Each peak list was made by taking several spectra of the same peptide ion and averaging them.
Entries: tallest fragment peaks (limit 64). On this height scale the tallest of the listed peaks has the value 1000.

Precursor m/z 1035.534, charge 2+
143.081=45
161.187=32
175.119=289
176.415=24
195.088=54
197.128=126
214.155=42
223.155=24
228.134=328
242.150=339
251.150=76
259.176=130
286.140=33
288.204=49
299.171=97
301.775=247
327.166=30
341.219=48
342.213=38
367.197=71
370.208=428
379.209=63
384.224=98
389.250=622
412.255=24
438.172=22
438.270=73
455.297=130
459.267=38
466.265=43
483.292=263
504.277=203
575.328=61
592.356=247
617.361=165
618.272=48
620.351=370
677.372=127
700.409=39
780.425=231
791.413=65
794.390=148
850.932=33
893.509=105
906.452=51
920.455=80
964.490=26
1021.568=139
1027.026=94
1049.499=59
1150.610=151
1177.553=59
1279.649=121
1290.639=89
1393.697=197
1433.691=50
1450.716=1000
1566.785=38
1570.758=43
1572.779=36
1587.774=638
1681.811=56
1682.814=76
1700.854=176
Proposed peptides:
1. AAVQLHGNEEQLYIDTLR - 0.99
Mods: none | Matched intensity: 88% | Cleavages seen: 16 of 17 | Protein's organism: Escherichia coli
Fragment matches:
143.081=45 = b2
161.187=32 = n/a
175.119=289 = y1
176.415=24 = n/a
195.088=54 = int HG
197.128=126 = n/a
214.155=42 = a3
223.155=24 = int LH-28
228.134=328 = int VQ
242.150=339 = b3
251.150=76 = int LH
259.176=130 = n/a
286.140=33 = n/a
288.204=49 = y2
299.171=97 = int AVQ
301.775=247 = n/a
327.166=30 = n/a
341.219=48 = int VQL
342.213=38 = a4
367.197=71 = n/a
370.208=428 = b4
379.209=63 = int QLH
384.224=98 = n/a
389.250=622 = y3
412.255=24 = int AVQL
438.172=22 = int HGNE
438.270=73 = n/a
455.297=130 = a5
459.267=38 = n/a
466.265=43 = b5-17
483.292=263 = b5
504.277=203 = y4
575.328=61 = n/a
592.356=247 = a6
617.361=165 = y5
618.272=48 = n/a
620.351=370 = b6
677.372=127 = b7
700.409=39 = n/a
780.425=231 = y6
791.413=65 = b8
794.390=148 = y13^2
850.932=33 = y14^2
893.509=105 = y7
906.452=51 = y15-17^2
920.455=80 = b9
964.490=26 = y16^2
1021.568=139 = y8
1027.026=94 = precursor-17^2
1049.499=59 = b10
1150.610=151 = y9
1177.553=59 = b11
1279.649=121 = y10
1290.639=89 = b12
1393.697=197 = y11
1433.691=50 = y12-17
1450.716=1000 = y12
1566.785=38 = b14
1570.758=43 = y13-17
1572.779=36 = n/a
1587.774=638 = y13
1681.811=56 = b15
1682.814=76 = b15 13C
1700.854=176 = y14

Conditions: The sample under study is from Escherichia coli. Fragment ions were generated by HCD.